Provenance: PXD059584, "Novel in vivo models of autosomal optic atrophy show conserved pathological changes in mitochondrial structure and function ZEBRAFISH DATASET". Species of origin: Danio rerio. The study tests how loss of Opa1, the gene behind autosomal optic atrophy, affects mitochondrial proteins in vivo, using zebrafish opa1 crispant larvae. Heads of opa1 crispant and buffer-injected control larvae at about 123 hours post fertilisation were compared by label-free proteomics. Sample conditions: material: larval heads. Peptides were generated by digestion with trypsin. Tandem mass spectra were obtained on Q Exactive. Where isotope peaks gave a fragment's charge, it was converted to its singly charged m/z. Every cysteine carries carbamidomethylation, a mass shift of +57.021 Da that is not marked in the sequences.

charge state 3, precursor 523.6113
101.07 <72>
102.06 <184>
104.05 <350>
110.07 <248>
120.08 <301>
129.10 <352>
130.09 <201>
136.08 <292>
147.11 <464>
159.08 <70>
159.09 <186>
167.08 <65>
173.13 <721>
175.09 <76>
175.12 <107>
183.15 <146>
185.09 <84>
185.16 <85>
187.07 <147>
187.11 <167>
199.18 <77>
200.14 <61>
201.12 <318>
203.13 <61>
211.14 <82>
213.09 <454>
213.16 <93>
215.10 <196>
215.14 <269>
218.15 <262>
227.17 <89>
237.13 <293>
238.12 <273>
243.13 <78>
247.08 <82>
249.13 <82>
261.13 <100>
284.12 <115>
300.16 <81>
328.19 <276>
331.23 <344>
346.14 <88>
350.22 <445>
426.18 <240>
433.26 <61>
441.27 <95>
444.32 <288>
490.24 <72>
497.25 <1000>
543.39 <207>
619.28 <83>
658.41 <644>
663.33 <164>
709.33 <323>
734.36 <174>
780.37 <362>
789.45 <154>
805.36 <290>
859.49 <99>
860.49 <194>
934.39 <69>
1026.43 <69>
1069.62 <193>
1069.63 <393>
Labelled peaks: y1+ +K at 147.11, y2+ +A at 218.15, y3+ +L at 331.23, y4+ +I at 444.32, y5+ +V at 543.39, y6+ +D at 658.41, y7+ +M at 789.45, y8+ +A at 860.49, b2+ +VH at 237.13, b3+ +I at 350.22, b4+ +M[Oxidation] at 497.25, b4++ at 249.13, b6+ +PD at 709.33, b7+ +A at 780.37, b9+ +MD at 1026.43, y1-H2O+ at 129.10, y1-NH3+ at 130.09, y2-H2O+ at 200.14, y2-NH3+ at 201.12, b4-CH4SO+ at 433.26, int(DA-CO) at 159.08, int(PD-CO) at 185.09, int(VI-CO) at 185.16, int(DA) at 187.07, int(DV-CO) at 187.11, int(IL-CO) at 199.18, int(PD) at 213.09, int(VI) at 213.16, int(DV) at 215.10, int(IL) at 227.17, int(MD) at 247.08, int(PDA) at 284.12, int(DVI) at 328.19, int(MDV) at 346.14, int(DVIL) at 441.27, imm(M) at 104.05, imm(H) at 110.07
Rank 1: VHIM[Oxidation]PDAMDVILAK
ID confidence: very strong, 99%
Other candidates: none
PTMs: oxidation on M4
Elemental formula: C69H117N17O20S2
Precursor error: +1.2 ppm
Matched intensity: 64%
Bond coverage: 11 of 13
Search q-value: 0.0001
Species: Danio rerio
Order not shown by the fragments: V1-H2, P5-D6